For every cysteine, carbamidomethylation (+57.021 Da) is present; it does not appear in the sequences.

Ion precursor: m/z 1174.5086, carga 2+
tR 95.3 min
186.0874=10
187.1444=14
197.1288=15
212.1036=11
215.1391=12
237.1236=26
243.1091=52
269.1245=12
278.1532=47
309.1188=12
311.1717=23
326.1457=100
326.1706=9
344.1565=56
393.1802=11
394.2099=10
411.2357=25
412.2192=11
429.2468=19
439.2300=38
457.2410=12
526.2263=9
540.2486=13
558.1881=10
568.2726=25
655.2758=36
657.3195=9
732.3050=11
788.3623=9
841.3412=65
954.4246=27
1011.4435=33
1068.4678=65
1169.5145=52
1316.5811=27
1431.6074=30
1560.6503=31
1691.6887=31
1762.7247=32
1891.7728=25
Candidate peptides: {"GGQTIEAMEDFTGGLGEDFDMK": 0.99}
Modifications: none
Molecular formula: C99H150N24O38S2
Theoretical neutral mass: 2346.9984 Da
Precursor error: +1.8 ppm
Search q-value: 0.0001
Neutral mass: 2347.003 Da
Order not fixed by the main ion series: G1-Q3, G16-E17, M21-K22
What each peak is: 186.0874: GQ internal, 187.1444: TI-CO internal, 197.1288: TI-H2O internal, 215.1391: TI internal, 243.1091: b3, 278.1532: y2, 326.1457: b4-H2O, 344.1565: b4, 393.1802: y3, 429.2468: a5, 439.2300: b5-H2O, 457.2410: b5, 540.2486: y4, 568.2726: b6-H2O, 655.2758: y5, 657.3195: b7, 788.3623: b8, 841.3412: y7, 954.4246: y8, 1011.4435: y9, 1068.4678: y10, 1169.5145: y11, 1316.5811: y12, 1431.6074: y13, 1560.6503: y14, 1691.6887: y15, 1762.7247: y16, 1891.7728: y17

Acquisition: The digest was prepared with trypsin. MS instrument: Q Exactive.